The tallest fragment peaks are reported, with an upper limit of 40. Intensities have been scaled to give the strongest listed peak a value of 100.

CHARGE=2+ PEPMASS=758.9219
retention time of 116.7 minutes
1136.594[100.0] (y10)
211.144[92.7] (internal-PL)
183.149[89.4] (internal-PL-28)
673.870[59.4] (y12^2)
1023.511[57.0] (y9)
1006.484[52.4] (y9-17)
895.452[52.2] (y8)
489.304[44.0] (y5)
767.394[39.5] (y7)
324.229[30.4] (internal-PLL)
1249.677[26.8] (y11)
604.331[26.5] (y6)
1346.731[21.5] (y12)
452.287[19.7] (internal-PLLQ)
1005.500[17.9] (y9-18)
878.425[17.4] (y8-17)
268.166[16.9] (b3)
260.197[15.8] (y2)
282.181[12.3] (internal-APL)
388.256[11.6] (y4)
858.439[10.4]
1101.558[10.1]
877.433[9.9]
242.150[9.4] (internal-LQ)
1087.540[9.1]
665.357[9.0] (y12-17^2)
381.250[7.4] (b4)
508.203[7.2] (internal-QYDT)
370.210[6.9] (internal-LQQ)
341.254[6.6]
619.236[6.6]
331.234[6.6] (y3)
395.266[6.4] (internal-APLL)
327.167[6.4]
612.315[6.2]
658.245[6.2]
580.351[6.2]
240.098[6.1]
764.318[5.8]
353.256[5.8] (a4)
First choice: VAPLLQQYDTGALK [0.99]
Formula: C69H113N17O21
Precursor mass error: -0.3 ppm
Bond coverage: 11 of 13
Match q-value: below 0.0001
Species: Chlorobaculum tepidum
Measured neutral mass: 1515.829 Da
Residues whose order the peaks leave open: V1-A2, L13-K14

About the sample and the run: The sample is from Chlorobaculum tepidum TLS. Sample details: material: whole cell lysate; time: 40 hours post incubation. Digestion was done with trypsin. Fragmentation was done with HCD.